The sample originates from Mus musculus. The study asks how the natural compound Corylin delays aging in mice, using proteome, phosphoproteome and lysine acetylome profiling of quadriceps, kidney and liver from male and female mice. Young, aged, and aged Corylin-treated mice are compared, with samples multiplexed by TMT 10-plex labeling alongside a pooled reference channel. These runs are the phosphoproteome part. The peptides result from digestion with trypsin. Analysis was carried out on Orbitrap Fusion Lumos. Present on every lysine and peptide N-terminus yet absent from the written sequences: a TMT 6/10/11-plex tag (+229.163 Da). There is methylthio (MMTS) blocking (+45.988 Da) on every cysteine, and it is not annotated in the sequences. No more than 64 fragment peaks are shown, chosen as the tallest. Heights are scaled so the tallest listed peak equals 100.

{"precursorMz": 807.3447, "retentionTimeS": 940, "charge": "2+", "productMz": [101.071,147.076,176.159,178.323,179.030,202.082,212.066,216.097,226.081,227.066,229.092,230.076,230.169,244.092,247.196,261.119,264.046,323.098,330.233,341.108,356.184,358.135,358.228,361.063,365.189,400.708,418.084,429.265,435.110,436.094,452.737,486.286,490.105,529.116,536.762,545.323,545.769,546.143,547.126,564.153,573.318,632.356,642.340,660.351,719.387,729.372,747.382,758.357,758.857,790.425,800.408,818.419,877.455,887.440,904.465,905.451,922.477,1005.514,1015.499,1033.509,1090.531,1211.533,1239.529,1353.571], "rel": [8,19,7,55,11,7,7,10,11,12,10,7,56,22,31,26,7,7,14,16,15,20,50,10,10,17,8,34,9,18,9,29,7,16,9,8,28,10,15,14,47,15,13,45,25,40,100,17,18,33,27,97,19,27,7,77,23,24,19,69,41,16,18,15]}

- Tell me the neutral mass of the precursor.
  First m/z − 1.00728, then × 2: 1612.675 Da.

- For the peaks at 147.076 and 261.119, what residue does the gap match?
  Observed 114.043, residue mass 114.043, matched to asparagine (N).

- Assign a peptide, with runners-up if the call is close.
  QAGSSSASQGCNNQ (prob. 0.99)

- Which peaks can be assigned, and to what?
  147.076 [y1], 261.119 [y2], 358.228 [b1], 429.265 [b2], 486.286 [b3], 573.318 [b4], 660.351 [b5], 747.382 [b6], 818.419 [b7], 905.451 [b8], 1033.509 [b9], 1090.531 [b10], 1239.529 [b11], 1353.571 [b12], 244.092 [y2-17], 358.135 [y3-17], 564.153 [y5-17], 642.340 [b5-18], 729.372 [b6-18], 800.408 [b7-18], 887.440 [b8-18], 1015.499 [b9-18], 330.233 [a1], 545.323 [a4], 632.356 [a5], 719.387 [a6], 790.425 [a7], 877.455 [a8], 1005.514 [a9], 1211.533 [a11], 216.097 [internal SQ], 229.092 [internal NN], 264.046 [internal CN], 435.110 [internal GCNN], 101.071 [imm. Q], 230.169 [cleaved tag]

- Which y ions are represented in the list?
  y1 and y2.

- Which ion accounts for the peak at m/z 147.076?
  The ion y1 gives the peak at m/z 147.076; it corresponds to the last residue (Q), charge 1+.

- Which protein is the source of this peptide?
  MAP kinase-activated protein kinase 3 (Mapkapk3, Q3UMW7), residues 371 to 384.

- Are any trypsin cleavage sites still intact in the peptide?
  It has none.